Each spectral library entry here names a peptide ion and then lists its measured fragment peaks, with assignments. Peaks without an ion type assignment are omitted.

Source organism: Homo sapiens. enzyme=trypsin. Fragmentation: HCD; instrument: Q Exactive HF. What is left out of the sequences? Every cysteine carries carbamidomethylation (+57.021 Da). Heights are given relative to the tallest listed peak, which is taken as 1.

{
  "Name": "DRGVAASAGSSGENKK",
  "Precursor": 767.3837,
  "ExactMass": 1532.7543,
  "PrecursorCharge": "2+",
  "ms2": {"129.102": [0.431, "y1-H2O"], "147.112": [0.147, "y1"], "275.208": [0.122, "y2"], "389.248": [0.199, "y3"], "553.767": [0.284, "y12++"], "570.294": [0.203, "b6"], "657.322": [0.136, "b7"], "685.331": [0.131, "b15-H2O++"], "701.356": [0.153, "y15-NH3++"], "709.868": [0.682, "y15++"], "758.380": [0.563, "precursor-H2O++"], "758.874": [1.000, "precursor-NH3++"], "806.399": [0.106, "y8"], "872.417": [0.098, "b10"], "959.458": [0.115, "b11"], "1106.534": [0.184, "y12"], "1145.521": [0.415, "b13"], "1259.572": [0.358, "b14"], "1387.650": [0.243, "b15"]}
}
ID confidence: near certain, 99%